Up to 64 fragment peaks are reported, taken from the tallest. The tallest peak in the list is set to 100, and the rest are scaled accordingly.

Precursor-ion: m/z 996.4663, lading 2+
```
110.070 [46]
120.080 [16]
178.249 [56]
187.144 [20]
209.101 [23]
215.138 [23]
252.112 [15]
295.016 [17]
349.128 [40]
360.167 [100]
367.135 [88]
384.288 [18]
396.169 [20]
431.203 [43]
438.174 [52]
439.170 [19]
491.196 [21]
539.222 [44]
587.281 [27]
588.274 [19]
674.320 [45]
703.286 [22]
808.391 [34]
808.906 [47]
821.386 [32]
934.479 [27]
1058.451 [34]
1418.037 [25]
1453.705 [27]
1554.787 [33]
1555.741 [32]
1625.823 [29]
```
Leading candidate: DNHATYQLDLFSGVAHGF (0.90)
Mods: none | Bonds covered: 8 of 17 | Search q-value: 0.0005 | Residues the ladder does not order: D1-H3, Y6-D9, S12-V14, H16-F18
Fragment assignments: y3 360.167 | b3 367.135 | b4 438.174 | immonium H 110.070 | y7 674.320 | b5 539.222 | y4 431.203 | b3-18 349.128 | b9 1058.451 | y14 1554.787 | y8 821.386 | y15 1625.823 | y9 934.479 | y13 1453.705 | int HA 209.101 | immonium F 120.080

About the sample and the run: Experimental condition: organism: Saccharomyces cerevisiae. Digest: trypsin. Fragmentation was done with HCD.